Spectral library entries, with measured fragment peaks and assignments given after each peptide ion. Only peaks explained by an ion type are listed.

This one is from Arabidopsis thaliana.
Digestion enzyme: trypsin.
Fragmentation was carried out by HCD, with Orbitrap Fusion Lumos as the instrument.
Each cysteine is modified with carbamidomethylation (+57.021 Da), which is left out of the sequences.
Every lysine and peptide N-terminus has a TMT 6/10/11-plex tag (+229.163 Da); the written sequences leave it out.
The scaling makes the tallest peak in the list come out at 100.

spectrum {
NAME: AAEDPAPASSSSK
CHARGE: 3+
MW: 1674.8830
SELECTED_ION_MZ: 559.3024
m/e,Abundance %,annotation
141.102,16.8,int(PA-CO)
169.097,20.1,int(PA)
230.170,13.6,tag ion
238.119,3.2,int(PAS-H2O)
256.129,11.6,int(PAS)
301.208,6.8,b1
372.245,7.9,b2
376.276,11.3,y1
437.745,4.8,y7-H2O^2
446.751,8.3,y7^2
463.308,21.4,y2
473.293,2.8,a3
501.288,13.5,b3
550.340,23.7,y3
598.305,4.0,b4-H2O
616.315,100.0,b4
637.373,33.0,y4
706.396,2.9,y5-H2O
713.367,17.3,b5
724.405,37.7,y5
756.410,24.7,a6
766.393,2.4,b6-H2O
777.431,4.1,y6-H2O
784.405,62.5,b6
795.441,18.3,y6
892.495,15.8,y7
}
Match probability: 0.99

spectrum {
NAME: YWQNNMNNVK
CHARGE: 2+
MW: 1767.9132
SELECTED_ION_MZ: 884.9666
m/e,Abundance %,annotation
230.171,100.0,tag ion
365.239,24.9,a1
376.277,53.1,y1
393.235,53.7,b1
475.346,16.6,y2
551.319,10.9,a2
579.315,19.8,b2
589.389,14.8,y3
679.377,7.4,a3
686.408,5.2,y4-NH3
703.431,14.2,y4
707.373,18.1,b3
821.416,13.9,b4
834.467,10.5,y5
876.454,41.8,prec-NH3^2
907.463,6.4,a5
935.458,19.6,b5
948.513,13.0,y6
1062.557,18.9,y7
1066.500,9.9,b6
1173.588,5.8,y8-NH3
1174.600,5.8,y8-NH3 isotope
1180.543,12.2,b7
1190.615,10.7,y8
1294.585,15.0,b8
1295.585,15.4,b8 isotope
1376.690,16.9,y9
1393.654,9.0,b9
1394.655,9.3,b9 isotope
}
Match probability: 0.99

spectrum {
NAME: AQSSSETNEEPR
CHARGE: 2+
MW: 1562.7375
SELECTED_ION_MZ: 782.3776
m/e,Abundance %,annotation
158.092,6.0,y1-NH3
175.119,17.0,y1
230.170,46.9,tag ion
255.145,29.6,y2-NH3
272.172,100.0,y2
273.213,15.3,a1
301.208,23.8,b1
401.215,9.8,y3
401.272,6.3,a2
429.267,19.5,b2
516.299,10.1,b3
603.331,10.5,b4
690.364,10.9,b5
745.349,14.3,y6
773.376,12.4,prec-H2O^2
791.411,7.0,a6
819.406,21.0,b6
920.454,12.3,b7
961.424,5.3,y8
1034.497,14.1,b8
1048.455,8.8,y9
1135.494,17.0,y10
1163.539,22.3,b9
1246.528,5.9,y11-NH3
1263.546,12.4,y11
1292.580,23.7,b10
}
Match probability: 0.99

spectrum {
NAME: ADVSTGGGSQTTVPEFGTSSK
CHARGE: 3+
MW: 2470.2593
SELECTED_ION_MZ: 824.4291
m/e,Abundance %,annotation
199.107,8.2,int(PE-CO)
227.102,10.5,int(PE)
230.170,35.0,tag ion
376.276,18.2,y1
416.234,9.8,b2
463.308,13.6,y2
515.302,7.8,b3
550.340,13.9,y3
602.334,11.8,b4
703.382,12.7,b5
708.410,25.6,y5
760.404,10.2,b6
817.427,14.6,b7
855.478,18.6,y6
874.446,20.2,b8
961.479,22.4,b9
1063.563,12.2,y8-H2O
1081.572,100.0,y8
1089.536,9.5,b10
1273.618,12.2,b12-H2O
1291.626,7.6,b12
}
Match probability: 0.99

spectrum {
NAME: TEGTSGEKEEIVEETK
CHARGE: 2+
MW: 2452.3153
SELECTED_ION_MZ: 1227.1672
m/e,Abundance %,annotation
230.170,100.0,tag ion
331.219,12.3,b1
376.277,38.9,y1
460.261,26.3,b2
477.325,50.4,y2
517.283,8.3,b3
606.367,38.7,y3
618.331,15.0,b4
705.363,13.6,b5
735.410,32.2,y4
753.890,17.4,b10^2
781.958,16.5,y9^2
810.432,15.9,b11^2
834.479,26.6,y5
874.990,11.2,y11^2
891.427,18.9,b7
924.488,13.6,b13^2
947.562,17.4,y6
989.014,11.3,b14^2
997.540,22.3,y14^2
1076.605,17.8,y7
1205.653,52.8,y8
1218.162,44.4,prec-H2O^2
1218.663,84.3,prec-NH3^2
1248.686,13.8,b8
1377.729,15.4,b9
1506.769,26.2,b10
1619.849,15.5,b11
1718.922,11.1,b12
}
Match probability: 0.99

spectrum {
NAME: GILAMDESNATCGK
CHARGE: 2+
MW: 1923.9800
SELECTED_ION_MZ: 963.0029
m/e,Abundance %,annotation
230.171,100.0,tag ion
287.193,47.3,b1
372.283,39.9,a2
376.277,12.9,y1
400.278,68.7,b2
433.300,24.5,y2
513.364,59.0,b3
584.402,50.3,b4
593.332,31.3,y3
694.382,29.3,y4
765.419,17.9,y5
830.471,43.0,b6
879.461,17.1,y6
954.002,17.5,prec-H2O^2
959.518,13.2,b7
966.495,23.6,y7
1077.532,11.1,y8-H2O
1095.540,19.4,y8
1210.567,19.3,y9
1341.614,18.3,y10
1412.651,31.2,y11
1525.735,16.8,y12
}
Match probability: 0.99